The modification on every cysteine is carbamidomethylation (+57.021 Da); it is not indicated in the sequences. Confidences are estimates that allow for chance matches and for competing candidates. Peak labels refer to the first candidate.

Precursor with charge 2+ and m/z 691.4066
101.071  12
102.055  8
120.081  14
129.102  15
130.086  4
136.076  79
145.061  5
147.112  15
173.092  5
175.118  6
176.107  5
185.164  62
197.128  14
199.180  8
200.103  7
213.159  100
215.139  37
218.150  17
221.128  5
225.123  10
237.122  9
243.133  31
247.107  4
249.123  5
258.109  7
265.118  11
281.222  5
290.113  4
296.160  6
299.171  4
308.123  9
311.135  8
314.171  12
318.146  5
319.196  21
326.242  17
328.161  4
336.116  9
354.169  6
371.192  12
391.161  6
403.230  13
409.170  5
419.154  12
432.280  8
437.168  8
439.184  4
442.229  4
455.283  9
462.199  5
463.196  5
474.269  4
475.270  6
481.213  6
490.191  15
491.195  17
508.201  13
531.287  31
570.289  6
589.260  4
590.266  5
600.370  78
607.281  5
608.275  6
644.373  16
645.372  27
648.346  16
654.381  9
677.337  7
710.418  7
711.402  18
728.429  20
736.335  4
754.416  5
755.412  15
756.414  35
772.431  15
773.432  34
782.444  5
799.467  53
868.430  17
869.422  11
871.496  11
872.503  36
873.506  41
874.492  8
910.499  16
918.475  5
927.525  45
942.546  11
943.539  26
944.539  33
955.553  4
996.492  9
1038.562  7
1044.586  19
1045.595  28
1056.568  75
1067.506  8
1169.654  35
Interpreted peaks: Q immonium 101.07, E immonium 102.06, y1-H2O 129.10, y1-NH3 130.09, y1 147.11, a2 185.16, b2 213.16, y2 218.15, y3 319.20, b3 326.24, int(QAQ) 328.16, int(IEQ) 371.19, y4 432.28, int(IEQA) 442.23, b4 455.28, y6 600.37, b6 654.38, y7-H2O 710.42, y7-NH3 711.40, y7 728.43, b7 782.44, y8 799.47, y9-NH3 910.50, y9 927.53, y10-H2O 1038.56, b10-H2O 1045.60, y10 1056.57, y11 1169.65
Proposed sequence: VLIEQAQPALTAK (prob. 99%)
Chemical formula: C62H108N16O19
Theoretical neutral mass: 1380.7977 Da
Mass error: +0.7 ppm
Bonds covered: 10 of 12
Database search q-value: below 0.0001
Residues the ladder does not order: V1-L2, P8-A9

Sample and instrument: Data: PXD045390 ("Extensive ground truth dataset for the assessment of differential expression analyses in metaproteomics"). Enzyme used for proteolysis: trypsin. Instrument: Orbitrap Exploris 480; fragmentation: HCD.